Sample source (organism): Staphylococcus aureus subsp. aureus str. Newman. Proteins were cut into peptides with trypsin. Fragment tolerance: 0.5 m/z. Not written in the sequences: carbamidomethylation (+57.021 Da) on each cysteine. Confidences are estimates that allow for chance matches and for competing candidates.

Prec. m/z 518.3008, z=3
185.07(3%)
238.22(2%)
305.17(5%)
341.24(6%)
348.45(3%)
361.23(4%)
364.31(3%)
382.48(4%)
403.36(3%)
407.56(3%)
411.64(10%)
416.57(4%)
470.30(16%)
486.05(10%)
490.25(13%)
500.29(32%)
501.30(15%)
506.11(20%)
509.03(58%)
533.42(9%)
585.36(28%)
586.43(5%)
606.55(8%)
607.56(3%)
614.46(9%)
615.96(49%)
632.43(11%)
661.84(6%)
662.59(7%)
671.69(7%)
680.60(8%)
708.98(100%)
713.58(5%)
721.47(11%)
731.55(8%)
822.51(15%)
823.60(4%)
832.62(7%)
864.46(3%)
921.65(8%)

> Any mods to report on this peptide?
Yes, modified as follows: a heavy SILAC label on K1, a heavy SILAC label on K9 and a heavy SILAC label on R14.

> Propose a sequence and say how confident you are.
K[+8.0142]GEPIVVTK[+8.0142]DEGVR[+10.0083]
Chance of being right: 99%
Other candidates: nothing close

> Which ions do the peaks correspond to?
y1 185.07, b3-H2O 305.17, y3 341.24, y6++ 361.23, y4 470.30, b5 533.42, y5 585.36, y5 13C 586.43, b6-H2O 614.46, y11++ 615.96, b6 632.43, y12++ 680.60, y13++ 708.98, b7-H2O 713.58, y6 721.47, b7 731.55, y7 822.51, y7 13C 823.60, b8 832.62, y8 921.65